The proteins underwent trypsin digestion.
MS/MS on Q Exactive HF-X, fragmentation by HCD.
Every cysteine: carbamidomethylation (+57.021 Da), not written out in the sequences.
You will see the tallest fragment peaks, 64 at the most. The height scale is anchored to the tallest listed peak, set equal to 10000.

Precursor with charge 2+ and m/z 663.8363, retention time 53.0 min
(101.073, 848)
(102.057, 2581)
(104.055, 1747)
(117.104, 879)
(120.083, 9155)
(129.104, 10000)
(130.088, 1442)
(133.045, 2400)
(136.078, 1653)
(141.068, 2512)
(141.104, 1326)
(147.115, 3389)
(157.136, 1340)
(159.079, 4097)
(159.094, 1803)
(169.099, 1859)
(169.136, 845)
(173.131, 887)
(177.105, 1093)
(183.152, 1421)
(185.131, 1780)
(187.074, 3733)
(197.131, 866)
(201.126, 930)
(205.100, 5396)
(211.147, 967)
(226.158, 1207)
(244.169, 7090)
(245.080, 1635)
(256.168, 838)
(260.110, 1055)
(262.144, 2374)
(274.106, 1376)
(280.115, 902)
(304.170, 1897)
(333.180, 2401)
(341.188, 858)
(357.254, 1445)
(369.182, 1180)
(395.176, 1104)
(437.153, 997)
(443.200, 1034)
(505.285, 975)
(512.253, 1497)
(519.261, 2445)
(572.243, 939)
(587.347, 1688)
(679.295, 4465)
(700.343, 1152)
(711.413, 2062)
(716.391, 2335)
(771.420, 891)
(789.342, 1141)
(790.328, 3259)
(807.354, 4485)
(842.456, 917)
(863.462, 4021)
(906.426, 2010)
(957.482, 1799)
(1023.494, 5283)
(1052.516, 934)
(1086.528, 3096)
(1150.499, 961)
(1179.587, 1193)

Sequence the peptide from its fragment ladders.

The precursor sits at m/z 663.8363 with charge 2+, so the neutral mass is 1325.658 Da.

The y ions, taken from the C-terminus, build up from water plus a proton (19.018):
y1 147.115: +128.097 = K
y2 244.169: +97.054 = P
y3 357.254: +113.085 = L/I
y5 587.347: +230.093 = maybe E + T, or M + V; order not shown
y6 716.391: +129.044 = E
y7 863.462: +147.071 = F
y8 1023.494: +160.032 = C(+57.02)
y ion 1179.587: +156.093 = maybe R, or G + V; order not shown
Between the last y ion and the whole peptide (MH+): 147.08 = F

b-ion ladder, read starting at the N-terminus, from a single proton (1.007):
b2 205.100: +204.093 = maybe F + G; order not shown
b3 304.170: +99.070 = V

Given the precursor mass, the b ion at 205.100 and the y ion at 1179.587 break bonds that are 57.01 apart: G

The steps fix FGVCFE<230.093>LPK, where a mass stands for residues that they leave open. Leu and Ile weigh the same, so both are written L.

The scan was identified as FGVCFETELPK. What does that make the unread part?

TE weighs 230.090, for the gap of 230.093.
Peptide mass: 1325.633 Da (calculated).

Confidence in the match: 0.90
Peak annotations:
147.115  y1
244.169  y2
357.254  y3
587.347  y5
716.391  y6
863.462  y7
1023.494  y8
512.253  y8++
1179.587  y10
205.100  b2
304.170  b3
129.104  y1-H2O
130.088  y1-NH3
226.158  y2-H2O
177.105  a2
437.153  internal CFE
102.057  immonium E
120.083  immonium F
133.045  immonium C(cam)